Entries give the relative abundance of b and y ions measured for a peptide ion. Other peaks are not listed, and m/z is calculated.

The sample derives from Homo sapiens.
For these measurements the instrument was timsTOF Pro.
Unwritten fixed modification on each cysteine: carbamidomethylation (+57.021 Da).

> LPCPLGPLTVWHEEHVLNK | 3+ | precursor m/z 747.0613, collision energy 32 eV
261.156/54 "y2"
371.175/24 "b3"
374.240/100 "y3"
503.259/47 "y8++"
581.312/24 "b5"
638.333/85 "b6"
686.366/33 "b12++"
815.408/30 "b14++"
848.470/22 "b8"
868.452/12 "y7"
883.938/27 "b15++"
935.005/27 "y16++"
1005.511/21 "y8"
1015.020/32 "y17++"

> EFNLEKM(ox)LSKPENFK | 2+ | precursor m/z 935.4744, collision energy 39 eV
277.118/100 "b2"
633.288/51 "b5"
634.320/71 "y5"
762.414/37 "y6"
1108.534/88 "b9"
1109.566/73 "y9"

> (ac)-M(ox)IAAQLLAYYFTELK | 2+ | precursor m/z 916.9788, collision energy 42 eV
260.197/59 "y2"
303.137/35 "b2"
374.174/62 "b3"
389.239/50 "y3"
445.212/32 "b4"
490.287/26 "y4"
573.270/42 "b5"
637.356/16 "y5"
686.354/24 "b6"
799.438/100 "b7"
800.419/26 "y6"
870.475/60 "b8"
963.482/19 "y7"
1034.519/42 "y8"
1147.603/15 "y9"
1260.688/34 "y10"
1388.746/44 "y11"